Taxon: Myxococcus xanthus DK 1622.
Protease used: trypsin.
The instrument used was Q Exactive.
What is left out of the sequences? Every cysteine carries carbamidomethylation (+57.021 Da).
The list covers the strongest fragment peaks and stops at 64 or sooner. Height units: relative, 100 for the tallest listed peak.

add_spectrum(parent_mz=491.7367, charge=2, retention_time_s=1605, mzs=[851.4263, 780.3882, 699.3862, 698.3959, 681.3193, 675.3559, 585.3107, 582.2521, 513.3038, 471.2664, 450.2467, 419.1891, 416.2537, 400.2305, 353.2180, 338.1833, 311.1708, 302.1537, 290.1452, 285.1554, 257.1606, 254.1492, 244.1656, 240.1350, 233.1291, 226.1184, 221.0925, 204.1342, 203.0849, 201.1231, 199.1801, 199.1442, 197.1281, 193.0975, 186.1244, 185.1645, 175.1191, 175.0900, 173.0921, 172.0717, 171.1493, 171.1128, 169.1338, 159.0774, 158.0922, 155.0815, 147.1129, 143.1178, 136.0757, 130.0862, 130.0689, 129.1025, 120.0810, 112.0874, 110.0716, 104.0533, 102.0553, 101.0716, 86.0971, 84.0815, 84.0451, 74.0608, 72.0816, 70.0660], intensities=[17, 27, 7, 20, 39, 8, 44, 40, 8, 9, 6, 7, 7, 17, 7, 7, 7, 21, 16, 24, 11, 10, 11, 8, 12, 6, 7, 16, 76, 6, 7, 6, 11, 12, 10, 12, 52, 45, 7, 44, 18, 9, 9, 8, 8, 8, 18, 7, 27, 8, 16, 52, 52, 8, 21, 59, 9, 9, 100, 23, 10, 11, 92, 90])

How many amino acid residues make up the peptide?
8 residues long.

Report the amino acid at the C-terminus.
R, arginine.

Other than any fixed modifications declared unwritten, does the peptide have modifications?
No, nothing to report.

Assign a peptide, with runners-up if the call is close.
MAVVYEDR [confident]

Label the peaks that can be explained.
72.0816 → Imm-V
84.0451 → Imm-E-H2O
102.0553 → Imm-E
104.0533 → Imm-M
112.0874 → Imm-R-NH3
136.0757 → Imm-Y
158.0922 → y1-NH3
175.0900 → a2
175.1191 → y1
203.0849 → b2
290.1452 → y2
302.1537 → b3
419.1891 → y3
582.2521 → y4
681.3193 → y5
780.3882 → y6
851.4263 → y7

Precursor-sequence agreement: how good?
Computed m/z 491.7368, giving -0.1 ppm error.

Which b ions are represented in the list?
b2 and b3.

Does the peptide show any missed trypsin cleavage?
None.

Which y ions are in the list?
y1, y2, y3, y4, y5, y6 and y7.